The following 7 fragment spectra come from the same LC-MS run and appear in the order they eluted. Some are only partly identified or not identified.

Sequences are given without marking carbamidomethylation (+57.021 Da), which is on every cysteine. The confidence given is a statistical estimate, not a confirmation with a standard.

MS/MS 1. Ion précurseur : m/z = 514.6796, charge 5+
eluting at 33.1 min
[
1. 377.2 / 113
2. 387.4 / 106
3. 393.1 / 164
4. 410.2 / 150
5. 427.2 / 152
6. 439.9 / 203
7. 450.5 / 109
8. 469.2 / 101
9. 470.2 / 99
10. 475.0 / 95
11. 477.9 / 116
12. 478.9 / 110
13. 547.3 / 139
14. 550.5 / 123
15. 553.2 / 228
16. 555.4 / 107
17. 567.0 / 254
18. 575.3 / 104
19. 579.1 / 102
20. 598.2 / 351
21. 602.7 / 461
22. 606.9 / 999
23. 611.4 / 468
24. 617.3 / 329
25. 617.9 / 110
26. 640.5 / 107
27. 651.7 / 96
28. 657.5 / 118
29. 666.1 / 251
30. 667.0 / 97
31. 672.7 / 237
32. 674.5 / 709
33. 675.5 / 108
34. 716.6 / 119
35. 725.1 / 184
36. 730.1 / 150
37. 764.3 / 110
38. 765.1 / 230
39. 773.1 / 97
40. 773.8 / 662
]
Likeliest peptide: KQAVKPSGVEPTNTSRANAQKKTE (probable, 90%)
Modified residues: none
Monoisotopic mass: 2568.3620 Da
Precursor mass error: -0.1 ppm
Source protein: Eukaryotic translation initiation factor 4 gamma (tif471, Q10475)
Location: 41-64
Fragment annotation:
[
1. 377.2 / 113 y3
2. 387.4 / 106 n/a
3. 393.1 / 164 n/a
4. 410.2 / 150 n/a
5. 427.2 / 152 b4
6. 439.9 / 203 n/a
7. 450.5 / 109 n/a
8. 469.2 / 101 n/a
9. 470.2 / 99 n/a
10. 475.0 / 95 n/a
11. 477.9 / 116 n/a
12. 478.9 / 110 n/a
13. 547.3 / 139 n/a
14. 550.5 / 123 n/a
15. 553.2 / 228 n/a
16. 555.4 / 107 b5
17. 567.0 / 254 n/a
18. 575.3 / 104 n/a
19. 579.1 / 102 n/a
20. 598.2 / 351 n/a
21. 602.7 / 461 n/a
22. 606.9 / 999 n/a
23. 611.4 / 468 n/a
24. 617.3 / 329 y11²⁺
25. 617.9 / 110 n/a
26. 640.5 / 107 n/a
27. 651.7 / 96 n/a
28. 657.5 / 118 n/a
29. 666.1 / 251 n/a
30. 667.0 / 97 n/a
31. 672.7 / 237 n/a
32. 674.5 / 709 y12²⁺
33. 675.5 / 108 n/a
34. 716.6 / 119 n/a
35. 725.1 / 184 y13²⁺
36. 730.1 / 150 n/a
37. 764.3 / 110 n/a
38. 765.1 / 230 n/a
39. 773.1 / 97 n/a
40. 773.8 / 662 y14²⁺
]

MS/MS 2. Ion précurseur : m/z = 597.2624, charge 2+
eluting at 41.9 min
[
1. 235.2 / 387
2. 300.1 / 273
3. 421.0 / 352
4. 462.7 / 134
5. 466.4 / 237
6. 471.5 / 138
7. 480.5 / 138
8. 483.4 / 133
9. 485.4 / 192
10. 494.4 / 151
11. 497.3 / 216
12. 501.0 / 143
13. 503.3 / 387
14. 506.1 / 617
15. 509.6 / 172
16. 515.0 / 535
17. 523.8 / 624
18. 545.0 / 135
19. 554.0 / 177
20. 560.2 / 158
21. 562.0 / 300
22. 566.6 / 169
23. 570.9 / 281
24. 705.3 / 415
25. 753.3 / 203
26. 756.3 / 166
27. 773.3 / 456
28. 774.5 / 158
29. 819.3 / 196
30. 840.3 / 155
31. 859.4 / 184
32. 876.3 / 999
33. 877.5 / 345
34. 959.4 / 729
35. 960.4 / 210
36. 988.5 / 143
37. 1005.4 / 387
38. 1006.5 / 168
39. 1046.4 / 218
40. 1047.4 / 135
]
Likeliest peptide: STEGNQRWSE (secure, 99%)
Modified residues: none
Monoisotopic mass: 1192.5109 Da
Precursor mass error: -0.5 ppm
Source protein: Heat shock protein 16 (hsp16, O14368)
Location: 85-94
Fragment annotation:
[
1. 235.2 / 387 y2
2. 300.1 / 273 b3-H2O
3. 421.0 / 352 y3
4. 462.7 / 134 n/a
5. 466.4 / 237 n/a
6. 471.5 / 138 n/a
7. 480.5 / 138 n/a
8. 483.4 / 133 n/a
9. 485.4 / 192 n/a
10. 494.4 / 151 n/a
11. 497.3 / 216 n/a
12. 501.0 / 143 n/a
13. 503.3 / 387 y8²⁺
14. 506.1 / 617 n/a
15. 509.6 / 172 n/a
16. 515.0 / 535 n/a
17. 523.8 / 624 b9²⁺
18. 545.0 / 135 n/a
19. 554.0 / 177 n/a
20. 560.2 / 158 y4-NH3
21. 562.0 / 300 n/a
22. 566.6 / 169 n/a
23. 570.9 / 281 n/a
24. 705.3 / 415 y5
25. 753.3 / 203 n/a
26. 756.3 / 166 b7-NH3
27. 773.3 / 456 b7
28. 774.5 / 158 b7 isotope
29. 819.3 / 196 y6
30. 840.3 / 155 n/a
31. 859.4 / 184 y7-NH3
32. 876.3 / 999 y7
33. 877.5 / 345 n/a
34. 959.4 / 729 b8
35. 960.4 / 210 b8 isotope
36. 988.5 / 143 y8-NH3
37. 1005.4 / 387 y8
38. 1006.5 / 168 y8 isotope
39. 1046.4 / 218 b9
40. 1047.4 / 135 b9 isotope
]

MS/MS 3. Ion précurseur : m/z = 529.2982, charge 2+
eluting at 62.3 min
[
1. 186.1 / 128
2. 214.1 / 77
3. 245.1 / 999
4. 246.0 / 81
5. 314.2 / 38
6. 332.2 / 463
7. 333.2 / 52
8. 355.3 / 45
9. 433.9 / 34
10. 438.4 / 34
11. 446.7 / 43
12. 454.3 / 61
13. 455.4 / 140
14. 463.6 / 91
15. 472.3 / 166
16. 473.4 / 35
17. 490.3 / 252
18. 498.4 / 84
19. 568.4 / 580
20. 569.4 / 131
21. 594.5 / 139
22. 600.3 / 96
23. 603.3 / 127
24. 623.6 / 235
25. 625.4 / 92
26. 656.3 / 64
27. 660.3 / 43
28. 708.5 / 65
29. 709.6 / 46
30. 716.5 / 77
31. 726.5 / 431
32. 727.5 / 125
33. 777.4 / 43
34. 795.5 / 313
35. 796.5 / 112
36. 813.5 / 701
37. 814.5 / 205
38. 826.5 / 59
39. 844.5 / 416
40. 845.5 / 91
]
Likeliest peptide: NVKILGTSPE (secure, 99%)
Modified residues: none
Monoisotopic mass: 1056.5815 Da
Precursor mass error: +0.3 ppm
Source protein: Multifunctional protein ura1 (ura1, Q09794)
Location: 1112-1121
Fragment annotation:
[
1. 186.1 / 128 a2
2. 214.1 / 77 b2
3. 245.1 / 999 y2
4. 246.0 / 81 n/a
5. 314.2 / 38 n/a
6. 332.2 / 463 y3
7. 333.2 / 52 n/a
8. 355.3 / 45 n/a
9. 433.9 / 34 n/a
10. 438.4 / 34 b4-NH3
11. 446.7 / 43 n/a
12. 454.3 / 61 n/a
13. 455.4 / 140 b4
14. 463.6 / 91 n/a
15. 472.3 / 166 y5-H2O or y9²⁺
16. 473.4 / 35 n/a
17. 490.3 / 252 y5
18. 498.4 / 84 n/a
19. 568.4 / 580 b5
20. 569.4 / 131 b5 isotope
21. 594.5 / 139 n/a
22. 600.3 / 96 n/a
23. 603.3 / 127 y6
24. 623.6 / 235 n/a
25. 625.4 / 92 b6
26. 656.3 / 64 n/a
27. 660.3 / 43 n/a
28. 708.5 / 65 b7-H2O
29. 709.6 / 46 n/a
30. 716.5 / 77 y7
31. 726.5 / 431 b7
32. 727.5 / 125 b7 isotope
33. 777.4 / 43 n/a
34. 795.5 / 313 b8-H2O
35. 796.5 / 112 n/a
36. 813.5 / 701 b8
37. 814.5 / 205 b8 isotope
38. 826.5 / 59 y8-H2O
39. 844.5 / 416 y8
40. 845.5 / 91 y8 isotope
]

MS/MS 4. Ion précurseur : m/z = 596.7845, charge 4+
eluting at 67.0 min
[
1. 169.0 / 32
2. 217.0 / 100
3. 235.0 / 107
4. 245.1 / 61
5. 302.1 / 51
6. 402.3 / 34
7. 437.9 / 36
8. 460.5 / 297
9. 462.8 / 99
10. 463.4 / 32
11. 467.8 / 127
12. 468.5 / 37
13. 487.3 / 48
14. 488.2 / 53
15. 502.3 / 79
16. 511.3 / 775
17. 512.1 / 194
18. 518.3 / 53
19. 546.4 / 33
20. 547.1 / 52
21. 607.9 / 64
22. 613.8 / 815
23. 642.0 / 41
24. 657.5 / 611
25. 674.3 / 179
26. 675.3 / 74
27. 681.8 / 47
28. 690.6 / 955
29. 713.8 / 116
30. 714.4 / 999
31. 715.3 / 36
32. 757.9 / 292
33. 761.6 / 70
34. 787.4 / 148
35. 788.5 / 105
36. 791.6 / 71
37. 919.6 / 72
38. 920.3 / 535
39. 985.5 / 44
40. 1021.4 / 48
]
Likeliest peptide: IMGIMPCSDPPRHDTARTISE (probable, 90%)
Modified residues: only the fixed ones
Monoisotopic mass: 2383.1083 Da
Precursor mass error: +0.3 ppm
Source protein: Plasma membrane ATPase 1 (pma1, P09627)
Location: 524-544
Fragment annotation:
[
1. 169.0 / 32 n/a
2. 217.0 / 100 a2 or y2-H2O
3. 235.0 / 107 y2
4. 245.1 / 61 b2
5. 302.1 / 51 b3
6. 402.3 / 34 n/a
7. 437.9 / 36 n/a
8. 460.5 / 297 y12³⁺
9. 462.8 / 99 n/a
10. 463.4 / 32 n/a
11. 467.8 / 127 n/a
12. 468.5 / 37 n/a
13. 487.3 / 48 n/a
14. 488.2 / 53 n/a
15. 502.3 / 79 n/a
16. 511.3 / 775 n/a
17. 512.1 / 194 n/a
18. 518.3 / 53 a5
19. 546.4 / 33 b5
20. 547.1 / 52 n/a
21. 607.9 / 64 n/a
22. 613.8 / 815 y16³⁺
23. 642.0 / 41 y11²⁺
24. 657.5 / 611 y17³⁺
25. 674.3 / 179 n/a
26. 675.3 / 74 n/a
27. 681.8 / 47 n/a
28. 690.6 / 955 y12²⁺
29. 713.8 / 116 n/a
30. 714.4 / 999 y19³⁺
31. 715.3 / 36 n/a
32. 757.9 / 292 y20³⁺
33. 761.6 / 70 n/a
34. 787.4 / 148 n/a
35. 788.5 / 105 n/a
36. 791.6 / 71 y14²⁺
37. 919.6 / 72 n/a
38. 920.3 / 535 y16²⁺
39. 985.5 / 44 y17²⁺
40. 1021.4 / 48 n/a
]

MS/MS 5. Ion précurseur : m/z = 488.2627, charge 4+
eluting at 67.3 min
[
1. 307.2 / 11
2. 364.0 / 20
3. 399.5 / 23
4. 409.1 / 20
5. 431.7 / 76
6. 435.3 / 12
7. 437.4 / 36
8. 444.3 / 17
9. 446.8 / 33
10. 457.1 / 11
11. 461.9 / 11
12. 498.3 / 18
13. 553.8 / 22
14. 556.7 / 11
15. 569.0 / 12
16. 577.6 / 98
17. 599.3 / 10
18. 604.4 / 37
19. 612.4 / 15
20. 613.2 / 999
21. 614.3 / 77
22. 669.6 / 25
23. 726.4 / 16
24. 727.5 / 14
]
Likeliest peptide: IKDGKLVIDGNAIDVHNE (probable, 90%)
Modified residues: none
Monoisotopic mass: 1949.0218 Da
Precursor mass error: -0.1 ppm
Source protein: Glyceraldehyde-3-phosphate dehydrogenase 1 (tdh1, P78958)
Location: 62-79
Fragment annotation:
[
1. 307.2 / 11 n/a
2. 364.0 / 20 n/a
3. 399.5 / 23 n/a
4. 409.1 / 20 n/a
5. 431.7 / 76 n/a
6. 435.3 / 12 n/a
7. 437.4 / 36 n/a
8. 444.3 / 17 n/a
9. 446.8 / 33 n/a
10. 457.1 / 11 n/a
11. 461.9 / 11 n/a
12. 498.3 / 18 n/a
13. 553.8 / 22 n/a
14. 556.7 / 11 n/a
15. 569.0 / 12 n/a
16. 577.6 / 98 b11²⁺
17. 599.3 / 10 n/a
18. 604.4 / 37 n/a
19. 612.4 / 15 n/a
20. 613.2 / 999 y5 or b12²⁺
21. 614.3 / 77 n/a
22. 669.6 / 25 b13²⁺
23. 726.4 / 16 n/a
24. 727.5 / 14 n/a
]

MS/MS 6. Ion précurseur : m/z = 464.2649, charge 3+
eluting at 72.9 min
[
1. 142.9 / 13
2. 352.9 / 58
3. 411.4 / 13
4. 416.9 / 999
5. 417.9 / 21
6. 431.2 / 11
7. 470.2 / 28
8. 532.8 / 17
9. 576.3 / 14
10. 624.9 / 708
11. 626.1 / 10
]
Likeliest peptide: AAPNLLVLTRHGE (uncertain, 60%)
Fragment annotation:
[
1. 142.9 / 13 n/a
2. 352.9 / 58 n/a
3. 411.4 / 13 n/a
4. 416.9 / 999 y11³⁺
5. 417.9 / 21 n/a
6. 431.2 / 11 n/a
7. 470.2 / 28 n/a
8. 532.8 / 17 n/a
9. 576.3 / 14 n/a
10. 624.9 / 708 y11²⁺
11. 626.1 / 10 n/a
]

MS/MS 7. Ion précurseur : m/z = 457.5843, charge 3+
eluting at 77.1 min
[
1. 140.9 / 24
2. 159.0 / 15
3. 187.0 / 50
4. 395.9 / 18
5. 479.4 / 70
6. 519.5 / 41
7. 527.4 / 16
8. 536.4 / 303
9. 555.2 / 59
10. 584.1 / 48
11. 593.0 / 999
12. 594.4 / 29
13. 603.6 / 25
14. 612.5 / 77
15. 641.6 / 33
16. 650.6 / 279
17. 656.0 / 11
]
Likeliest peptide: ADINGLRRVLDE (secure, 99%)
Modified residues: none
Monoisotopic mass: 1369.7314 Da
Precursor mass error: -0.2 ppm
Fragment annotation:
[
1. 140.9 / 24 n/a
2. 159.0 / 15 n/a
3. 187.0 / 50 b2
4. 395.9 / 18 n/a
5. 479.4 / 70 y8²⁺
6. 519.5 / 41 n/a
7. 527.4 / 16 n/a
8. 536.4 / 303 y9²⁺
9. 555.2 / 59 b10²⁺
10. 584.1 / 48 n/a
11. 593.0 / 999 y10²⁺
12. 594.4 / 29 n/a
13. 603.6 / 25 b11-H2O²⁺
14. 612.5 / 77 b11²⁺
15. 641.6 / 33 n/a
16. 650.6 / 279 y11²⁺
17. 656.0 / 11 n/a
]

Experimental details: The sample was prepared from Schizosaccharomyces pombe OY26. Protease used: Glu-C. Setup: LTQ Orbitrap Elite, CID. Fragments were measured at unit resolution, so match them within 0.5 m/z.